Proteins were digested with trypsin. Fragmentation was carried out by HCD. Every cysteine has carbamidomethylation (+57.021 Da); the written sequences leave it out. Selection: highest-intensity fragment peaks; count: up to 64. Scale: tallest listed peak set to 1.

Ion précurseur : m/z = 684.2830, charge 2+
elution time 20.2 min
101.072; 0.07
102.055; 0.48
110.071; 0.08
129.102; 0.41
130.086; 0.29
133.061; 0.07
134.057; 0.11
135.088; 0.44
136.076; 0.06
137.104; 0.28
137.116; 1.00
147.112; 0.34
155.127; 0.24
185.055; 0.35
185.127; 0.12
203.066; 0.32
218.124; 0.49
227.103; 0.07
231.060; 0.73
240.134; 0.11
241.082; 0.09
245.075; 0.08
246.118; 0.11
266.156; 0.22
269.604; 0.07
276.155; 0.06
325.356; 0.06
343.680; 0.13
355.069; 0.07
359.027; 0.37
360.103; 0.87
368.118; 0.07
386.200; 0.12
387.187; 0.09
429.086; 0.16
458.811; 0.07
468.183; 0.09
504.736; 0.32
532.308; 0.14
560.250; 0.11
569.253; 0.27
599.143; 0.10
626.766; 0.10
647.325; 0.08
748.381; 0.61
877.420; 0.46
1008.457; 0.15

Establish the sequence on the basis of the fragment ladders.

The precursor is at m/z 684.2830, its charge is 2+, and its neutral mass is 1366.551 Da.

y series, read from the C-terminus, beginning at water plus a proton (19.018):
y1 147.112: +128.094 = K
y2 276.155: +129.043 = E
y4 532.308: +256.153 = a gap (could be K + Q, in either order)
y5 647.325: +115.017 = D
y6 748.381: +101.056 = T
y7 877.420: +129.039 = E
y8 1008.457: +131.037 = M
Final y -> MH+: 359.10 = a stretch that the mass alone does not identify

b-ion ladder, read starting at the N-terminus, from a single proton (1.007):
b2 231.060: +230.053 = perhaps D + D
b3 360.103: +129.043 = E

Combined: <gap 230.053>EMETD<gap 256.153>EK. These steps give only the mass of each gap.

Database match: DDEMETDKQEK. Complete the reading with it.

The gap of 230.053 is DD, calculated 230.054.
The gap of 256.153 is KQ, calculated 256.154.
Calculated mass 1366.556 Da; observed 1366.551 Da.

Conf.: almost certain
Explained peaks: 101.07: imm Q; 102.06: imm E; 129.10: y1-H2O+; 130.09: y1-NH3+; 147.11: y1+; 203.07: a2+; 231.06: b2+; 245.08: int. DE; 276.16: y2+; 360.10: b3+; 386.20: y3-H2O+; 387.19: y3-NH3+; 504.74: y8++; 532.31: y4+; 560.25: y9-H2O++; 569.25: y9++; 626.77: y10++; 647.33: y5+; 748.38: y6+; 877.42: y7+; 1008.46: y8+